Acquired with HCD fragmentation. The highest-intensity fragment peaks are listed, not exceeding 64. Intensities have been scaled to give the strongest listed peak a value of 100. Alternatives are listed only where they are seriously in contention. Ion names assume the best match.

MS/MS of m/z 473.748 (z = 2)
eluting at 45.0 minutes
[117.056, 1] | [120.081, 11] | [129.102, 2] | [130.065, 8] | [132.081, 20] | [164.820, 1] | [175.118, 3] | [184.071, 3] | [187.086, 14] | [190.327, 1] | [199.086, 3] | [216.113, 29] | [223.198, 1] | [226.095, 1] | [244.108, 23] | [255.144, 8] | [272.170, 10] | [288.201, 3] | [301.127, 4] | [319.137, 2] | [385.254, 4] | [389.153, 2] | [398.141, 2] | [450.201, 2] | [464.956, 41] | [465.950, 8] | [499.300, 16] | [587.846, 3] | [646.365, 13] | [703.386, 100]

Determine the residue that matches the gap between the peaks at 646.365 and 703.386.
The step is 57.021; glycine (G) has residue mass 57.021 and matches it.

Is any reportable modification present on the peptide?
No, none.

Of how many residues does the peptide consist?
8 amino acid residues.

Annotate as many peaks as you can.
120.08 = imm F | 175.12 = y(1) | 216.11 = a(2) | 226.10 = b(2)-18 | 244.11 = b(2) | 255.14 = y(2)-17 | 272.17 = y(2) | 301.13 = b(3) | 319.14 = internal GFN | 385.25 = y(3) | 499.30 = y(4) | 646.37 = y(5) | 703.39 = y(6)

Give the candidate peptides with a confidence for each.
GWGFNLPR
Match confidence: very strong, 99%
Runners-up: none

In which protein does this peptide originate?
Metallophosphoesterase domain-containing protein 1 (MPPED1, O15442), residues 217 to 224 (shared; other genes: 1).

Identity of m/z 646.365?
It is y(5) at m/z 646.365: the last 5 residues (FNLPR), charge 1+.

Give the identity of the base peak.
m/z 703.386 is assigned as y(6), that is, the last 6 residues (GFNLPR), charge 1+.

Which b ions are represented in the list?
b2 and b3.